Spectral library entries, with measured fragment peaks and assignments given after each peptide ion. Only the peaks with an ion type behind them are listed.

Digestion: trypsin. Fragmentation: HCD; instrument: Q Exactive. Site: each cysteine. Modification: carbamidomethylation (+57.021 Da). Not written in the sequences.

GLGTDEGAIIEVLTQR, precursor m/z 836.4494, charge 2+
1) 143.118 | 26 a2
2) 159.077 | 7 GT internal
3) 171.113 | 21 b2
4) 175.119 | 14 y1
5) 228.135 | 12 b3
6) 245.077 | 7 DE internal
7) 302.099 | 7 DEG internal
8) 303.177 | 8 y2
9) 329.182 | 7 b4
10) 404.226 | 26 y3
11) 426.199 | 11 b5-H2O
12) 517.311 | 27 y4
13) 555.242 | 11 b6-H2O
14) 612.262 | 7 b7-H2O
15) 616.381 | 27 y5
16) 683.298 | 15 b8-H2O
17) 701.307 | 9 b8
18) 745.421 | 54 y6
19) 796.382 | 10 b9-H2O
20) 858.505 | 100 y7
21) 909.472 | 16 b10-H2O
22) 971.590 | 70 y8
23) 1042.628 | 27 y9
24) 1099.648 | 73 y10
25) 1228.693 | 28 y11
26) 1343.720 | 30 y12
27) 1501.792 | 10 y14
Estimated confidence: high, 99%

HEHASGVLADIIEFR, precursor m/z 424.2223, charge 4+
1) 120.081 | 25 imm. F
2) 158.092 | 13 y1-NH3
3) 175.119 | 27 y1
4) 185.128 | 6 LA internal
5) 282.661 | 6 y4 2+
6) 300.156 | 18 LAD internal
7) 305.162 | 10 y2-NH3
8) 310.133 | 18 b6 2+
9) 322.188 | 58 y2
10) 359.667 | 42 b7 2+
11) 386.158 | 9 b3-H2O
12) 416.209 | 49 b8 2+
13) 433.222 | 12 y3-H2O
14) 451.231 | 100 y3
15) 509.243 | 38 b10 2+
16) 564.315 | 61 y4
17) 619.259 | 18 b6
18) 690.330 | 9 a7
19) 718.327 | 64 b7
20) 831.411 | 6 b8
21) 1017.478 | 23 b10
Estimated confidence: high, 99%

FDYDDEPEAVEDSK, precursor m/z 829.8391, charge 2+
1) 120.081 | 51 imm. F
2) 129.102 | 6 y1-H2O
3) 136.076 | 75 imm. Y
4) 227.103 | 6 EP internal
5) 234.145 | 20 y2
6) 235.108 | 26 a2
7) 245.078 | 9 DE internal
8) 251.103 | 14 DY-CO internal
9) 263.103 | 40 b2
10) 279.099 | 14 DY internal
11) 298.140 | 8 PEA internal
12) 349.174 | 10 y3
13) 360.105 | 7 DDE internal
14) 394.125 | 19 DYD internal
15) 478.217 | 26 y4
16) 493.232 | 8 y9-H2O 2+
17) 523.176 | 8 b4-H2O
18) 541.191 | 10 b4
19) 577.283 | 16 y5
20) 641.279 | 11 PEAVED internal
21) 648.323 | 16 y6
22) 856.406 | 6 y8-H2O
23) 874.417 | 100 y8
24) 985.445 | 9 y9-H2O
25) 1003.458 | 15 y9
26) 1118.497 | 30 y10
27) 1233.511 | 30 y11
28) 1396.573 | 12 y12
Estimated confidence: high, 99%